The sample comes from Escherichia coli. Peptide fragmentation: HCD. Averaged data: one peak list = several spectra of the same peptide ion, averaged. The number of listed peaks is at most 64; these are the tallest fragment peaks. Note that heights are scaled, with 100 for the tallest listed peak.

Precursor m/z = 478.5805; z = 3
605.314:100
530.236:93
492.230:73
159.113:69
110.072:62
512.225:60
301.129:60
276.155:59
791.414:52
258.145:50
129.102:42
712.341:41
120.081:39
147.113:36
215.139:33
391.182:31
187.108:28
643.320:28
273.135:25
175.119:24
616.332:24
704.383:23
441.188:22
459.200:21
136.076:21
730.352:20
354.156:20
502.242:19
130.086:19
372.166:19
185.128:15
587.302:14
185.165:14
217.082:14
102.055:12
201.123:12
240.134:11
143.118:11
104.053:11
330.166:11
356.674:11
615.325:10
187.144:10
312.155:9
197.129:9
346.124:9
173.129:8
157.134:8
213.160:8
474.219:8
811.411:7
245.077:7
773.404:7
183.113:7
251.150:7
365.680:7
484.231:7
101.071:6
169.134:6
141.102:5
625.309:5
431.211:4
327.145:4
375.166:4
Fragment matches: 147.113 -> y1, 276.155 -> y2, 391.182 -> y3, 492.230 -> y4, 605.314 -> y5, 704.383 -> y6, 791.414 -> y7, 301.129 -> b2, 372.166 -> b3, 459.200 -> b4, 530.236 -> b5, 643.320 -> b6, 730.352 -> b7, 365.680 -> b7(2+), 129.102 -> y1-18, 130.086 -> y1-17, 258.145 -> y2-18, 474.219 -> y4-18, 587.302 -> y5-18, 773.404 -> y7-18, 354.156 -> b3-18, 441.188 -> b4-18, 512.225 -> b5-18, 625.309 -> b6-18, 712.341 -> b7-18, 356.674 -> b7-18(2+), 811.411 -> b8-18, 273.135 -> a2, 502.242 -> a5, 615.325 -> a6, 157.134 -> internal-AI-28, 159.113 -> internal-SV-28, 173.129 -> internal-IS-28, 183.113 -> internal-IS-18, 185.128 -> internal-AI, 185.165 -> internal-VL-28, 187.108 -> internal-SV, 187.144 -> internal-LT-28, 197.129 -> internal-LT-18, 201.123 -> internal-IS, 213.160 -> internal-VL, 215.139 -> internal-LT, 217.082 -> internal-TD, 245.077 -> internal-DE, 312.155 -> internal-LTD-18, 330.166 -> internal-LTD, 346.124 -> internal-TDE, 102.055 -> immonium E, 110.072 -> immonium H, 136.076 -> immonium Y
Candidates, best first: {"HYASAISVLTDEK": "99%"}
Elemental formula: C63H100N16O22
Matched intensity: 89%
Protein: Tryptophan biosynthesis protein TrpCF (trpC, P00909)
Location: 80-92